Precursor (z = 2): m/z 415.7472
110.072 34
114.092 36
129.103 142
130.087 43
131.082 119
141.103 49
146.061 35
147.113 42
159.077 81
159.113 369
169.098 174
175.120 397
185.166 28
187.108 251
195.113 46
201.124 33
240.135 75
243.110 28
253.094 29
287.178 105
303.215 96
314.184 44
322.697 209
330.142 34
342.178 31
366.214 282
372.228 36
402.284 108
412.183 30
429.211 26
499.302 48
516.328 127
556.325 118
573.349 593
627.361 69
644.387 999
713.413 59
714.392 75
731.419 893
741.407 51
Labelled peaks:
- y1 +R, 175.120
- y2 +K, 303.215
- y3 +V, 402.284
- y4 +N, 516.328
- y5 +G, 573.349
- y5 2+, 287.178
- y6 +A, 644.387
- y6 2+, 322.697
- y7 +S, 731.419
- y7 2+, 366.214
- b2 +VS, 187.108
- b5 +AGN, 429.211
- y4-NH3, 499.302
- y5-NH3, 556.325
- y6-NH3, 627.361
- y6-NH3 2+, 314.184
- y7-H2O, 713.413
- y7-NH3, 714.392
- b2-H2O, 169.098
- b3-H2O, 240.135
- b5-NH3, 412.183
- a2, 159.113
- int(SA-CO), 131.082
- int(SA), 159.077
- int(AGN), 243.110
- int(SAGN), 330.142
- int(AGNV), 342.178
Best match: VSAGNVKR
P(correct): 0.99
Formula: C34H63N13O11
Precursor error: +3.4 ppm
Share of listed intensity explained: 90%
Source protein: Cytoplasmic dynein 1 heavy chain 1 (DYNC1H1, Q14204)
Protein's organism: Homo sapiens

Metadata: In terms of species, the sample is from Homo sapiens. The fragmentation method was HCD.